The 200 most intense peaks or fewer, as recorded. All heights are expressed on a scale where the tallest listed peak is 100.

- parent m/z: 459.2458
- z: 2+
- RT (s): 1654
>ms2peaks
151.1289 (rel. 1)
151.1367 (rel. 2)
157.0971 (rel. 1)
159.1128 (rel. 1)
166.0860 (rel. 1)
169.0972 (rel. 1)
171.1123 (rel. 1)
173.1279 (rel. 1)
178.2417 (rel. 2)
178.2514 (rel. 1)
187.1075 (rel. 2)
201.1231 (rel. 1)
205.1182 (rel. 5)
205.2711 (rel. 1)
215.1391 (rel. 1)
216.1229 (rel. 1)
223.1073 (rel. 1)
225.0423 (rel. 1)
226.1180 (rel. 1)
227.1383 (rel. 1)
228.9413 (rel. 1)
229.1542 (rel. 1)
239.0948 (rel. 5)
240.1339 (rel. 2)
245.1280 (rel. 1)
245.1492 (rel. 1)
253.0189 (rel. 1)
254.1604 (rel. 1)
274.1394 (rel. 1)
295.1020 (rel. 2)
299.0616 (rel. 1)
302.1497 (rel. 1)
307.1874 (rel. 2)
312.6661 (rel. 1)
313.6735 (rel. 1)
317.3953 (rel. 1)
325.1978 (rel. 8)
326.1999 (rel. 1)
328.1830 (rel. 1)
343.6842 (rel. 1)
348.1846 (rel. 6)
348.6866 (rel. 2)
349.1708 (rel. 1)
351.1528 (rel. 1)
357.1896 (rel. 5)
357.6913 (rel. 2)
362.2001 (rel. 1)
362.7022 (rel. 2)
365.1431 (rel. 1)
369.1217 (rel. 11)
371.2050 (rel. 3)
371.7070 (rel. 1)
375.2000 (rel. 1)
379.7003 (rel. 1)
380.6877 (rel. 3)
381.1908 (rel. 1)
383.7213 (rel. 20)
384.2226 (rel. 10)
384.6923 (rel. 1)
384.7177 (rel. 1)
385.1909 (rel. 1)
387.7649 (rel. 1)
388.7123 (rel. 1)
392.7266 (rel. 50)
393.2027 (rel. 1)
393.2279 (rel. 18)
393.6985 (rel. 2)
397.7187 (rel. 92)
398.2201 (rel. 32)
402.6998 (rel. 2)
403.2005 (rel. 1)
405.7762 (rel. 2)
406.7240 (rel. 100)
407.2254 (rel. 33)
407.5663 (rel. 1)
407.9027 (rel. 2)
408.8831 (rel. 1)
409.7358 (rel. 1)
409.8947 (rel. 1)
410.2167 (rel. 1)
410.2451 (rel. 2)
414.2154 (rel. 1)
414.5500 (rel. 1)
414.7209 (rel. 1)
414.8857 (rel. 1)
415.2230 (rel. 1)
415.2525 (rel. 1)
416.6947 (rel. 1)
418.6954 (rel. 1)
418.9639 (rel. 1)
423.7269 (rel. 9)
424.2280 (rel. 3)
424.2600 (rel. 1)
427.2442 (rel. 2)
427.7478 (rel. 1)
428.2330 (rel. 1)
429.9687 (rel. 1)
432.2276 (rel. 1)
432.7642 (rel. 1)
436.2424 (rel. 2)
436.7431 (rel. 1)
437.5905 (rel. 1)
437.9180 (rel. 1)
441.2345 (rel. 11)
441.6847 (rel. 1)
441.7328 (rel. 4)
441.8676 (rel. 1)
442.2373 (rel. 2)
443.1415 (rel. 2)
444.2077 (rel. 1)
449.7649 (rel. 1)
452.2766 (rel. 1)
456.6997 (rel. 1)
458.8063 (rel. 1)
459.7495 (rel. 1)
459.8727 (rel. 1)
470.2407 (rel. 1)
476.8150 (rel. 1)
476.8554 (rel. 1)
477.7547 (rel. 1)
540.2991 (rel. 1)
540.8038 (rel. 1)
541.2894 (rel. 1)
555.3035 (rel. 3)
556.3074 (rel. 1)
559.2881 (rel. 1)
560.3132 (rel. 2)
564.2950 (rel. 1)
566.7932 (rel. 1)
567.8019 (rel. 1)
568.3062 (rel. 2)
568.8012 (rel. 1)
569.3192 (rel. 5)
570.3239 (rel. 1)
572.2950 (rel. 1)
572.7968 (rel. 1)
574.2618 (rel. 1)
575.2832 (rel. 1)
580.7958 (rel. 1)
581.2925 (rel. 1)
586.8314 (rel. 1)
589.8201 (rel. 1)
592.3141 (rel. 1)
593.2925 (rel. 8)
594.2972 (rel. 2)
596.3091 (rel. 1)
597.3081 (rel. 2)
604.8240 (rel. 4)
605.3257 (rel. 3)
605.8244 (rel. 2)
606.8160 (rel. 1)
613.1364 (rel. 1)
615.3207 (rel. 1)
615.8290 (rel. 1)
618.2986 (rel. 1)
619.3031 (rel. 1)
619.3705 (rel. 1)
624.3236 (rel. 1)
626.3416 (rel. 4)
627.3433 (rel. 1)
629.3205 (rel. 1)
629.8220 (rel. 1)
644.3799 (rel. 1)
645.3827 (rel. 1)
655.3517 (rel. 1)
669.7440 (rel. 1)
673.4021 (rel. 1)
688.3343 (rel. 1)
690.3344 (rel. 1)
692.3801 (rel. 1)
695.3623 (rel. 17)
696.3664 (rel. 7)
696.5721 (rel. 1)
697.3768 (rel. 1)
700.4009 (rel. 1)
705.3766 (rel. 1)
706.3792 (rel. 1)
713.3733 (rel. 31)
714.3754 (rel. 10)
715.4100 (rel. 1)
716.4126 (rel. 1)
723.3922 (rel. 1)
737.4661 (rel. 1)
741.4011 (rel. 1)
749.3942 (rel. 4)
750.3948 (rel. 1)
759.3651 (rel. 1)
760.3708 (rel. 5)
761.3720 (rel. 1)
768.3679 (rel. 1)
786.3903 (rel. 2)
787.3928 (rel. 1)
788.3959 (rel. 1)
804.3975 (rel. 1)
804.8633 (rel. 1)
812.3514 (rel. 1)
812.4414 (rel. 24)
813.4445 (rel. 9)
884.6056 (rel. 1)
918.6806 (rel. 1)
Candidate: APRPFGSVS (secure)
Chemical formula: C41H64N12O12 | Calculated mass: 916.4767 Da | Mass error: +0.4 ppm | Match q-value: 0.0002 | Species: Homo sapiens | Precursor neutral mass: 916.477 Da
Ions assigned: 169.0972 -> b2, 187.1075 -> y2-H2O, 205.1182 -> y2, 245.1280 -> int(PF), 254.1604 -> int(PR), 274.1394 -> y3-H2O, 302.1497 -> int(PFG), 307.1874 -> b3-H2O, 313.6735 -> b6++, 325.1978 -> b3, 326.1999 -> b3 isotope, 348.1846 -> b7-H2O++, 348.6866 -> b7-H2O++ isotope, 349.1708 -> y4, 357.1896 -> b7++, 357.6913 -> b7++ isotope, 375.2000 -> y7++, 397.7187 -> b8-H2O++, 398.2201 -> b8-H2O++ isotope, 406.7240 -> b8++, 407.2254 -> b8++ isotope, 414.7209 -> y8-H2O++, 415.2230 -> y8-H2O++ isotope, 423.7269 -> y8++, 424.2280 -> y8++ isotope, 555.3035 -> int(PRPFG), 556.3074 -> int(PRPFG) isotope, 569.3192 -> b5, 570.3239 -> b5 isotope, 575.2832 -> y6-H2O, 593.2925 -> y6, 594.2972 -> y6 isotope, 626.3416 -> b6, 627.3433 -> b6 isotope, 695.3623 -> b7-H2O, 696.3664 -> b7-H2O isotope, 713.3733 -> b7, 714.3754 -> b7 isotope, 749.3942 -> y7, 750.3948 -> y7 isotope, 812.4414 -> b8, 813.4445 -> b8 isotope

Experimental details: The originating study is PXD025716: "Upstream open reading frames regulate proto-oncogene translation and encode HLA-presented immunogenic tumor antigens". Origin (species): Homo sapiens. Sample details: material: CD34-enriched hematopoietic progenitor cells from mobilized blood; clinical group: benign (no hematological malignancy); extract: HLA class I peptides (W6/32 immunoaffinity); method: nano-LC-MS/MS, Orbitrap Fusion Lumos, CID, positive. Was there a digestion step? No, the peptides were measured without protease treatment. The fragmentation method was CID.